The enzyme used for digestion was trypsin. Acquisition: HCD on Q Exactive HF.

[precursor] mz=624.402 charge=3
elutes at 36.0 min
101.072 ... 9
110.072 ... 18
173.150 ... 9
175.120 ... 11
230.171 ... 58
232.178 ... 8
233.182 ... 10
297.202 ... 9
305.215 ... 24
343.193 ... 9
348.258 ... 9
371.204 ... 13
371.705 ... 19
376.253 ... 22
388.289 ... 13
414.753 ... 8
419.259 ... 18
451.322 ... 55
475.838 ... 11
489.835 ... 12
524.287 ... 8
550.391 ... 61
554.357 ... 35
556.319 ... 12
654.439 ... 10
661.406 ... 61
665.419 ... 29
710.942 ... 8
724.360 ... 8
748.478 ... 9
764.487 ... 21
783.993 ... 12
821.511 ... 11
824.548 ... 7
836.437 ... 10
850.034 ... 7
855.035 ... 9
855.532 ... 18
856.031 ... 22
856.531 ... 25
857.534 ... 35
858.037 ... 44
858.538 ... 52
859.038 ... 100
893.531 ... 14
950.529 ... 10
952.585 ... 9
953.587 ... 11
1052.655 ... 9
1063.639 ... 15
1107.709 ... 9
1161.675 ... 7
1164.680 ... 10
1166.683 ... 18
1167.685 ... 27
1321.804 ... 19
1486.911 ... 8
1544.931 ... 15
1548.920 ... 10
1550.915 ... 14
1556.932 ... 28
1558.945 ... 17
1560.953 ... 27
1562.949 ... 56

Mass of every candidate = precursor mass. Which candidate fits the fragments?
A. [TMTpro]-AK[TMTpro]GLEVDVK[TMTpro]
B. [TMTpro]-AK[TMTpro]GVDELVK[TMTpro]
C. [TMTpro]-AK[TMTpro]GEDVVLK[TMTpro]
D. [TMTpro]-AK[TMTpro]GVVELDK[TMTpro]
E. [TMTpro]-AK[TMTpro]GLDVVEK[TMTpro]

Answer: A
The b and y ion matches total 14 for A, 8 for B, 5 for C, 5 for D and 7 for E.

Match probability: 99%
Fragment ions:
  305.215 cleaved tag
  348.258 a1+
  376.253 b1+
  451.322 y1+
  489.835 b4++
  550.391 y2+
  554.357 b5++
  661.406 b7++
  665.419 y3+
  710.942 b8++
  748.478 y8++
  764.487 y4+
  893.531 y5+
  1063.639 y7+
  1107.709 b5+
  1321.804 b7+